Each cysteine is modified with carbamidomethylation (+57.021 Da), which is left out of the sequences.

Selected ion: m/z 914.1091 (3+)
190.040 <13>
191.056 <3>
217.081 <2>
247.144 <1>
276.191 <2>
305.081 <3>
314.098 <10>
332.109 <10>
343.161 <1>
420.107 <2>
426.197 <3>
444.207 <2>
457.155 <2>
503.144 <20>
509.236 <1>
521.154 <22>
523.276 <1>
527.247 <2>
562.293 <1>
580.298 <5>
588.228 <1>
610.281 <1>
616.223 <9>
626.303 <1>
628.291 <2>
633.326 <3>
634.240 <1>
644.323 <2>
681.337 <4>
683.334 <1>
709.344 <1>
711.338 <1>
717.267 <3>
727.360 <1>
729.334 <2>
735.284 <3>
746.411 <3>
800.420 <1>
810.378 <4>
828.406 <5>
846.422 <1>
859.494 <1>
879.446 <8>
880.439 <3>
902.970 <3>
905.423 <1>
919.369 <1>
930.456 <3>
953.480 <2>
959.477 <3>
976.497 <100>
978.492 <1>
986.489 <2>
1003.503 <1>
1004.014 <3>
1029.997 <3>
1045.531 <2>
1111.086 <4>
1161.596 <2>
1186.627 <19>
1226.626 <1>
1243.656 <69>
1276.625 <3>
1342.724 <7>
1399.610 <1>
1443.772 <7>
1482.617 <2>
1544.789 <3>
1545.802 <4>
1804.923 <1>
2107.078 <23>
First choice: [Acetyl]-M[Oxidation]DDTITTTGTTTTVGPLPPTTGPHNR
Conf.: 99%
Not ruled out: none
Modifications: acetylation on the N-terminus and oxidation on M1
Elemental formula: C114H186N32O44S
Precursor error: +1.2 ppm
Matched intensity: 76%
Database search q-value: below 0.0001
Neutral mass: 2739.305 Da
Marked peaks:
internal-DT 217.081
b(2) 305.081
internal-DDT-H2O 314.098
internal-DDT 332.109
b(3) 420.107
b(4)-CH4SO 457.155
b(4)-H2O 503.144
b(4) 521.154
y(4) 523.276
y(5) 580.298
b(5)-H2O 616.223
b(5) 634.240
y(6) 681.337
b(6)-H2O 717.267
b(6) 735.284
y(8) 879.446
b(8)-H2O 919.369
y(9)-NH3 959.477
y(9) 976.497
y(21)-NH3(2+) 1045.531
y(11) 1186.627
y(12)-NH3 1226.626
y(12) 1243.656
y(13) 1342.724
y(14) 1443.772
y(21) 2107.078

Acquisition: Source organism: Sordaria macrospora. Conditions of this sample: strain: R19027 (wild type); genotype: wild type; genome: PRJNA391581; material: mycelium; time: 7 days; medium: BMM liquid medium; method: trypsin digestion, pH 8. The peptides come from proteins digested with trypsin.